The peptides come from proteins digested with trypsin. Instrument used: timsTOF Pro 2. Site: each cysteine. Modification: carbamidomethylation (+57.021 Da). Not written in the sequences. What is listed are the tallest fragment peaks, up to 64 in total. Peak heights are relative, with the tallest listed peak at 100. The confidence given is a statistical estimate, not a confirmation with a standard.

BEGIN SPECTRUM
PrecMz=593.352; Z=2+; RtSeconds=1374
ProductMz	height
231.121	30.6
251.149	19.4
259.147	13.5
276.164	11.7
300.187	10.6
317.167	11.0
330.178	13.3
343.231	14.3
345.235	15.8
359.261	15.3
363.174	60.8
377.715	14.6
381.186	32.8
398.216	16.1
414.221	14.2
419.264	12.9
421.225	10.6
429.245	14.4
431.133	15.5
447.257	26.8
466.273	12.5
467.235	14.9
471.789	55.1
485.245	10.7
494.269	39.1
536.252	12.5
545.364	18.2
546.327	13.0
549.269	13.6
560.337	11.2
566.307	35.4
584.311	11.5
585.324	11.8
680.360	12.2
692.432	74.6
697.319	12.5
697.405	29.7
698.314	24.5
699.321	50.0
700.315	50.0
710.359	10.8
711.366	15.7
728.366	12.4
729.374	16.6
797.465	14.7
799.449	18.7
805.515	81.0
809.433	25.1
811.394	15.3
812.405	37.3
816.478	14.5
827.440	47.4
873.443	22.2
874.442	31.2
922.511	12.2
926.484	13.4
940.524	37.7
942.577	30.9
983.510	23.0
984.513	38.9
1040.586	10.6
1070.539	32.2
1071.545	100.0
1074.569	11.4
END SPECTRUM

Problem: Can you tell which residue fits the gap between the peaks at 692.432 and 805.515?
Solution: The distance between the peaks is 113.083, which fits the residue mass of leucine or isoleucine (L/I), 113.084.

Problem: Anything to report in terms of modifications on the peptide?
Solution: No, nothing to report.

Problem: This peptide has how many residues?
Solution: Number of residues: 10.

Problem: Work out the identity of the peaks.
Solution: 359.26 is y3 | 363.17 is b3-H2O | 381.19 is b3 | 398.22 is HLF internal | 414.22 is b7++ | 447.26 is LFSV internal | 466.27 is a4 | 471.79 is y8++ | 485.25 is HLFS internal | 494.27 is b4 | 545.36 is y5 | 692.43 is y6 | 710.36 is b6-H2O | 728.37 is b6 | 805.52 is y7 | 809.43 is b7-H2O | 827.44 is b7 | 922.51 is b8-H2O | 940.52 is b8 | 942.58 is y8

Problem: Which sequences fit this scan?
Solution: DKHLFSVLVK [high, 99%]

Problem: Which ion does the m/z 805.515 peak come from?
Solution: m/z 805.515 is y7: the last 7 residues (LFSVLVK), charge 1+.